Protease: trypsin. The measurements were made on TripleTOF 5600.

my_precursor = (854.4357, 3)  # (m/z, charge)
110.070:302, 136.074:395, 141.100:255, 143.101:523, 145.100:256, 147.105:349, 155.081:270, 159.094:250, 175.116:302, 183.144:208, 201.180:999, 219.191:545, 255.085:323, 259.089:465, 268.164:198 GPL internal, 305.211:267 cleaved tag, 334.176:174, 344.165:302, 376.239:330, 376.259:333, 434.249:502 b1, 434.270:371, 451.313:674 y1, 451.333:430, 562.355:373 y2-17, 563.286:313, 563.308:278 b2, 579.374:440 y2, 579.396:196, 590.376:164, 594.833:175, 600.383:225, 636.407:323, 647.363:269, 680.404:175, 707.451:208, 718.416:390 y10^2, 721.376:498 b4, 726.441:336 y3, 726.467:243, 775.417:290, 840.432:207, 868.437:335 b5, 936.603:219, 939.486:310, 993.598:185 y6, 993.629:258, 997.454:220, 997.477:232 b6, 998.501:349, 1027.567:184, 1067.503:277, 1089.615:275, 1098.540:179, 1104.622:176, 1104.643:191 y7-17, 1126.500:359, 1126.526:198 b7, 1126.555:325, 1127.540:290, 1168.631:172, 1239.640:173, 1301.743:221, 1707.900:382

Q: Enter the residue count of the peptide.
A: A total of 17 residues.

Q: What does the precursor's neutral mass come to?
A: 2560.285 Da, which is the difference m/z − 1.00728 multiplied by 3.

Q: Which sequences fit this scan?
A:
  (itraq8)-EEGTFEELSNQGPLFQK(itraq8): 0.99

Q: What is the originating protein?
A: ABC-type xenobiotic transporter (Ahy_A10g051313, A0A445BCC1), residues 825 to 841 (shared; other genes: 1).

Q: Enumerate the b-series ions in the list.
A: b1, b2, b4, b5, b6 and b7.